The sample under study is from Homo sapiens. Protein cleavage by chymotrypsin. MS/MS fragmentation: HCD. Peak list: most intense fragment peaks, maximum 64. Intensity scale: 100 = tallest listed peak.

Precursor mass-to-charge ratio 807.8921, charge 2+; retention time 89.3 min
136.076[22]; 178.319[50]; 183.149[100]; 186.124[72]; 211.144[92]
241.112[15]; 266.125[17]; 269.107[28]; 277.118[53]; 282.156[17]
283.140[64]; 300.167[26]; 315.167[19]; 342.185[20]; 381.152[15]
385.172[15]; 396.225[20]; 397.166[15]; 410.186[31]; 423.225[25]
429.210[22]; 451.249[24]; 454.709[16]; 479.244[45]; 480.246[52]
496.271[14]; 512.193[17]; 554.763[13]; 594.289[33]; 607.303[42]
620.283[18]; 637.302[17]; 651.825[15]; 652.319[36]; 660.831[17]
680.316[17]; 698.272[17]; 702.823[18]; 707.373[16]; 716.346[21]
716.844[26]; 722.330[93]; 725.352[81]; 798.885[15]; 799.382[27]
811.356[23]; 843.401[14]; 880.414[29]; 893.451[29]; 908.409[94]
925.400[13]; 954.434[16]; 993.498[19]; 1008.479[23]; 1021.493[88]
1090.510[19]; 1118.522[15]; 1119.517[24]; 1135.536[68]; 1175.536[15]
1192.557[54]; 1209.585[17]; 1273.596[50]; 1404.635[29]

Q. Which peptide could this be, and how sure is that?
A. PIMHQDWLNGKEF
Posterior probability: 99%

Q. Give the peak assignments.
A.
183.149  a2+
186.124  int. GK
211.144  b2+
241.112  int. MH-CO
266.125  int. HQ
269.107  int. MH
277.118  y2-H2O+
300.167  int. NGK
315.167  int. GKE
342.185  b3+
381.152  int. HQD
397.166  int. MHQ
423.225  y3+
429.210  int. NGKE
451.249  a4+
454.709  b7++
479.244  b4+
480.246  y4+
512.193  int. MHQD
594.289  y5+
607.303  b5+
637.302  y10++
651.825  b11-H2O++
652.319  b11-NH3++
660.831  b11++
702.823  y11++
707.373  y6+
716.346  b12-H2O++
716.844  b12-NH3++
722.330  b6+
725.352  b12++
798.885  p-H2O++
799.382  p-NH3++
880.414  a7+
893.451  y7+
908.409  b7+
993.498  a8+
1008.479  y8+
1021.493  b8+
1119.517  y9-NH3+
1135.536  b9+
1175.536  b10-NH3+
1192.557  b10+
1273.596  y10+
1404.635  y11+

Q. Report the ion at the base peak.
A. m/z 183.149 = a2+; the first 2 residues (PI), charge 1+, minus CO.